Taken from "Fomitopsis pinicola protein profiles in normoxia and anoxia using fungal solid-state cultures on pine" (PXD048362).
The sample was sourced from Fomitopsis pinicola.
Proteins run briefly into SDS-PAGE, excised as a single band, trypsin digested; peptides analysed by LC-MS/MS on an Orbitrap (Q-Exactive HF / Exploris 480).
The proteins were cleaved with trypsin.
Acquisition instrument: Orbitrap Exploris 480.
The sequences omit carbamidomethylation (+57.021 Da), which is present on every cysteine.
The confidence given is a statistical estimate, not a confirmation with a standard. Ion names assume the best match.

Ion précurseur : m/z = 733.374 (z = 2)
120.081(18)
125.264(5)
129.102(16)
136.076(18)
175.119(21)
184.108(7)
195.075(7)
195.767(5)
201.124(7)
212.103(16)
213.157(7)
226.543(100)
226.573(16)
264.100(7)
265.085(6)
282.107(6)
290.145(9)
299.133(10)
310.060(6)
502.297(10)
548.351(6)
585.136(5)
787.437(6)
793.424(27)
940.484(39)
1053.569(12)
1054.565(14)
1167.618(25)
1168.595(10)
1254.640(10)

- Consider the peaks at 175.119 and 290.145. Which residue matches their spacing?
  The step is 115.026; aspartate (D) has residue mass 115.027 and matches it.

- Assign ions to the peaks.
  175.119 -> y1, 290.145 -> y2, 502.297 -> y4, 793.424 -> y6, 940.484 -> y7, 1053.569 -> y8, 1167.618 -> y9, 1254.640 -> y10, 212.103 -> b2, 299.133 -> b3, 195.075 -> b2-NH3, 282.107 -> b3-NH3, 184.108 -> a2, 213.157 -> IV internal, 120.081 -> immonium F, 136.076 -> immonium Y, 1054.565 -> y8 M+1

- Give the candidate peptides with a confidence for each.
  1) NPSNLFYQIVDR, 0.99

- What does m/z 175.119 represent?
  The ion y1 accounts for m/z 175.119: the last residue (R), charge 1+.